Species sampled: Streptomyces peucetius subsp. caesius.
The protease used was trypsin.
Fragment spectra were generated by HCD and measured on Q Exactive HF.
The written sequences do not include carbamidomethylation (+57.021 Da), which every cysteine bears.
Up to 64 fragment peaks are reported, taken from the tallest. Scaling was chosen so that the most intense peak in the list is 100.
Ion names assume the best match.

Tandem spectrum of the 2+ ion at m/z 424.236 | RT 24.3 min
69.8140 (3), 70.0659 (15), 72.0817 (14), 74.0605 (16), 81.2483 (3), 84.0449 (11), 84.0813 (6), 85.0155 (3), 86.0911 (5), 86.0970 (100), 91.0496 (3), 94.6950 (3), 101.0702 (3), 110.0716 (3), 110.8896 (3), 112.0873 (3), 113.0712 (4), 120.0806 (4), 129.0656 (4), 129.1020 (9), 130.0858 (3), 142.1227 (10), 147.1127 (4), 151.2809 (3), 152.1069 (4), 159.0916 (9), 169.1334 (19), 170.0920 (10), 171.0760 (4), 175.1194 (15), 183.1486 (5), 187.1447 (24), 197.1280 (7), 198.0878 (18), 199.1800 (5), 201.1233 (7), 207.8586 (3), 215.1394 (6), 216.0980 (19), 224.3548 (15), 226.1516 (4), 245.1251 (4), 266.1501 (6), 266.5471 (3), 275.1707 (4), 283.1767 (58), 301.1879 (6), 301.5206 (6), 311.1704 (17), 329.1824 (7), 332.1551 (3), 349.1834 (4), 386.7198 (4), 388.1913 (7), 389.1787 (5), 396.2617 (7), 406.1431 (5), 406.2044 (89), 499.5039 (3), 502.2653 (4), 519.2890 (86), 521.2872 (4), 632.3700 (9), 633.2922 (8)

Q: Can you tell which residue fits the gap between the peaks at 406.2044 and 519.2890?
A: Difference 113.0846, in line with leucine or isoleucine (L/I) (residue mass 113.0841).

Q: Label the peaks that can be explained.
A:
- 175.1194: y1 +R
- 349.1834: y3 +SS
- 406.2044: y4 +G
- 519.2890: y5 +L
- 632.3700: y6 +I
- 216.0980: b3 +GGT
- 329.1824: b4 +I
- 245.1251: y2-NH3
- 332.1551: y3-NH3
- 388.1913: y4-H2O
- 389.1787: y4-NH3
- 502.2653: y5-NH3
- 386.7198: y8-H2O^2
- 198.0878: b3-H2O
- 311.1704: b4-H2O
- 301.1879: a4
- 187.1447: TI-CO internal
- 197.1280: TI-H2O internal
- 215.1394: TI internal
- 74.0605: immonium T
- 86.0970: immonium L/I
- 112.0873: immonium R-NH3

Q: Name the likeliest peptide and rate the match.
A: GGTILGSSR
Match confidence: firm, 99%
Other contenders: none

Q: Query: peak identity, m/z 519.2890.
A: The ion observed at m/z 519.2890 is y5. It represents the last 5 residues (LGSSR), charge 1+.